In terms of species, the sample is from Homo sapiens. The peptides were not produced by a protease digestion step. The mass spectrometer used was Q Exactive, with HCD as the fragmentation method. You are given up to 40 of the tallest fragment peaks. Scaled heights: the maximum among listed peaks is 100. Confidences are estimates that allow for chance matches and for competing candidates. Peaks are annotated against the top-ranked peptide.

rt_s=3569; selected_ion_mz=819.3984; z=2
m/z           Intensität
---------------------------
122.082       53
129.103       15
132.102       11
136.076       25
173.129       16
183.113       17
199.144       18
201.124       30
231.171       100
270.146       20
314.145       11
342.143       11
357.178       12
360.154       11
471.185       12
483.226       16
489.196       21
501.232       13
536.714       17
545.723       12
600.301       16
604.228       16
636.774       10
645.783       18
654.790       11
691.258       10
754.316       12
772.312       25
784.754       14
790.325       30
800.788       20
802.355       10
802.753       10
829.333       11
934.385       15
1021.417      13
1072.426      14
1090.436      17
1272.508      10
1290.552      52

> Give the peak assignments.
* 132.102 = y(1)
* 231.171 = y(2)
* 360.154 = b(5)
* 489.196 = b(6)
* 604.228 = b(7)
* 691.258 = b(8)
* 790.325 = b(9)
* 934.385 = b(11)
* 1021.417 = b(12)
* 342.143 = b(5)-18
* 471.185 = b(6)-18
* 772.312 = b(9)-18
* 829.333 = b(10)-18
* 1090.436 = b(13)-18
* 1290.552 = b(15)-18
* 173.129 = internal-VT-28
* 183.113 = internal-VT-18
* 199.144 = internal-VV
* 201.124 = internal-VT

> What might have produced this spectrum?
SGGSAEDSVGSSSVTVVL
Confidence in the match: secure, 99%

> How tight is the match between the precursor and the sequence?
Computed m/z 819.3969, giving +1.9 ppm error.

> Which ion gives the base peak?
Peak m/z 231.171 -> y(2): the last 2 residues (VL), charge 1+.

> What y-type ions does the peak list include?
y1 and y2.

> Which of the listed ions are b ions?
b5, b6, b7, b8, b9, b11 and b12.